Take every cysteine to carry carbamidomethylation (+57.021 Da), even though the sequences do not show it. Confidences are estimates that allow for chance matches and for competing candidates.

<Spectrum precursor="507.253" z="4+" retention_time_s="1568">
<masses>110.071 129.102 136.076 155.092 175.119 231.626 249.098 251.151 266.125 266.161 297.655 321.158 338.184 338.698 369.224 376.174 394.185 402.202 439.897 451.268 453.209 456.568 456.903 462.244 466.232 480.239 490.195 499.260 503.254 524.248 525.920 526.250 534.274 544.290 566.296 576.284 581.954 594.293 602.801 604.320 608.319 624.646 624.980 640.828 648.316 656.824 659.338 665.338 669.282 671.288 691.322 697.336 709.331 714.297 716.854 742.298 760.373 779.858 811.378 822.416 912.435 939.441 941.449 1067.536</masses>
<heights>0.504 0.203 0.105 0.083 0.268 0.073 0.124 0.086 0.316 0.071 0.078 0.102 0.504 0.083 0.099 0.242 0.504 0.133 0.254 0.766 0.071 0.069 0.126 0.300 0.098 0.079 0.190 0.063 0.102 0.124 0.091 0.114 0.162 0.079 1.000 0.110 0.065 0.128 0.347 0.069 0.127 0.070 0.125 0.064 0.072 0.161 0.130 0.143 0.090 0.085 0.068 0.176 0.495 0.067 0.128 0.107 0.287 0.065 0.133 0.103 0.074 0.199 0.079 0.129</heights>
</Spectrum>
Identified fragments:
immonium H 110.071
immonium Y 136.076
y1 175.119
b2-NH3 249.098
int LH 251.151
b2 266.125
int HK 266.161
b5 2+ 297.655
y2-NH3 321.158
y2 338.184
b3-H2O 376.174
b3 394.185
y9 3+ 402.202
y10 3+ 439.897
y3 451.268
int SDLH 453.209
b8 2+ 480.239
b13 3+ 525.920
b13 3+ isotope 526.250
y8 2+ 534.274
b9 2+ 544.290
y4 566.296
b5-H2O 576.284
y9 2+ 602.801
b10 2+ 608.319
b11-NH3 2+ 656.824
y10 2+ 659.338
b11 2+ 665.338
b6-H2O 691.322
y5 697.336
b6 709.331
y11 2+ 716.854
y12 2+ 760.373
b13-NH3 2+ 779.858
y6 811.378
b7 822.416
y7 939.441
y8 1067.536
Putative peptide: HQQLSDLHKQNMDIYR - 0.99
PTMs: none
Formula: C86H136N28O27S
Calculated mass: 2024.9850 Da
Bonds covered: 14 of 15
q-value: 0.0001
Protein: RNA-binding protein 5 (RBM5, P52756)
Residues: 665-680
Species: Homo sapiens

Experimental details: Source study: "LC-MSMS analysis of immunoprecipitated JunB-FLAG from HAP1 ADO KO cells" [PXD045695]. In terms of species, the sample is from Homo sapiens. Experimental condition: strain: HAP1; material: cells; genotype: ADO knockout, transfected with JUNB-FLAG plasmid; health: chronic myelogenous leukemia derived cell line; treatment: non-targeting control siRNA; dose: 25 nM siRNA; medium: IMDM; extract: JUNB-FLAG immunoprecipitation (Flag-Trap), Arg-C digest. Which instrument and fragmentation? Orbitrap Eclipse and HCD.